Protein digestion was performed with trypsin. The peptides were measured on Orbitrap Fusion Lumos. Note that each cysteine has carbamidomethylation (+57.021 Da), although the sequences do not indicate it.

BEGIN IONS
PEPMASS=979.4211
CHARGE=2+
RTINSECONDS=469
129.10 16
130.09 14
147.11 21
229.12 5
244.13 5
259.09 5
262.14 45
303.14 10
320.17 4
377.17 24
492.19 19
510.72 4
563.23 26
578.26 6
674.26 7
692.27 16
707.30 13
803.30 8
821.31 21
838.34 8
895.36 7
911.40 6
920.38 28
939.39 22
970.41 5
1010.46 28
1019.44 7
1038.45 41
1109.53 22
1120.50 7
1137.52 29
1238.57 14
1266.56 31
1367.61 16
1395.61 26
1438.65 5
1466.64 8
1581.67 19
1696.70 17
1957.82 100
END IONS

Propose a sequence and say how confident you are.
YREEEMTVVEEADDDK (high, 99%)

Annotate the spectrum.
129.10: y1-H2O, 130.09: y1-NH3, 147.11: y1, 229.12: internal-VE, 244.13: y2-H2O, 259.09: internal-EE, 262.14: y2, 303.14: b2-NH3, 320.17: b2, 377.17: y3, 492.19: y4, 510.72: b8-H2O^2, 563.23: y5, 578.26: b4, 674.26: y6-H2O, 692.27: y6, 707.30: b5, 803.30: y7-H2O, 821.31: y7, 838.34: b6, 911.40: a7, 920.38: y8, 939.39: b7, 970.41: p-H2O^2, 1010.46: a8, 1038.45: b8, 1109.53: a9, 1120.50: y10, 1137.52: b9, 1238.57: a10, 1266.56: b10, 1367.61: a11, 1395.61: b11, 1438.65: a12, 1466.64: b12, 1581.67: b13, 1696.70: b14, 1957.82: p

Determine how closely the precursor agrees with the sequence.
Calculation gives m/z 979.4202, hence an error of +0.9 ppm.

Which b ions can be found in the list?
b2, b4, b5, b6, b7, b8, b9, b10, b11, b12, b13 and b14.

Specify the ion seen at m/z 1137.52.
m/z: 1137.52 | Ion: b9 | Description: the first 9 residues (YREEEMTVV), charge 1+